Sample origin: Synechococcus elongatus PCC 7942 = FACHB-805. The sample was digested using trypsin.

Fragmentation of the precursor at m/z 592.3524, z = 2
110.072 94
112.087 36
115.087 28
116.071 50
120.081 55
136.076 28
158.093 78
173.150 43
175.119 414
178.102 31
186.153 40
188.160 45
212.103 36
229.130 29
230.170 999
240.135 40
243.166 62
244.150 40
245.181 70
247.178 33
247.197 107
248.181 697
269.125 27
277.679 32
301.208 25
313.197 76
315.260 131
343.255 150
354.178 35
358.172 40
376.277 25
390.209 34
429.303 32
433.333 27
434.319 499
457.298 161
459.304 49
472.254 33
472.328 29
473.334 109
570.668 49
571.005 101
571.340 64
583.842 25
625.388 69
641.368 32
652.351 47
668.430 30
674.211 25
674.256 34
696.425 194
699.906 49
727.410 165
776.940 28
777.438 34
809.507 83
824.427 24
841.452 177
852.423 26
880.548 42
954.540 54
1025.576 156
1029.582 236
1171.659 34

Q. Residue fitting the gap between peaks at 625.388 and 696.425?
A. A residue mass of 71.037, that of alanine (A), matches the observed gap of 71.037.

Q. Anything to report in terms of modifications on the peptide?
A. Yes, it is modified: a TMT 6/10/11-plex tag on the N-terminus.

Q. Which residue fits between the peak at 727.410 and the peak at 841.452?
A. The gap is 114.042, which matches asparagine (N), residue mass 114.043.

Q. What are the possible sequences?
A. {"[TMT6plex]-INPAAIAER": "99%"}

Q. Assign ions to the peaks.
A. 112.087 R-17 immonium | 158.093 y(1)-17 | 175.119 y(1) | 230.170 intact tag | 240.135 PAA internal | 315.260 a(1) | 343.255 b(1) | 354.178 NPAA internal | 358.172 y(3)-17 | 429.303 a(2) | 457.298 b(2) | 583.842 prec-17^2+ | 625.388 b(4) | 668.430 a(5) | 696.425 b(5) | 727.410 y(7) | 809.507 b(6) | 824.427 y(8)-17 | 841.452 y(8) | 880.548 b(7)

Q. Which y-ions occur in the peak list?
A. y1, y7 and y8.

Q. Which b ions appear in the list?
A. b1, b2, b4, b5, b6 and b7.

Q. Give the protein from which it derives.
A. Proton-translocating NADH-quinone oxidoreductase, chain L (Synpcc7942_1977, Q31LR2), residues 569 to 577; it is shared, with other genes numbering 1.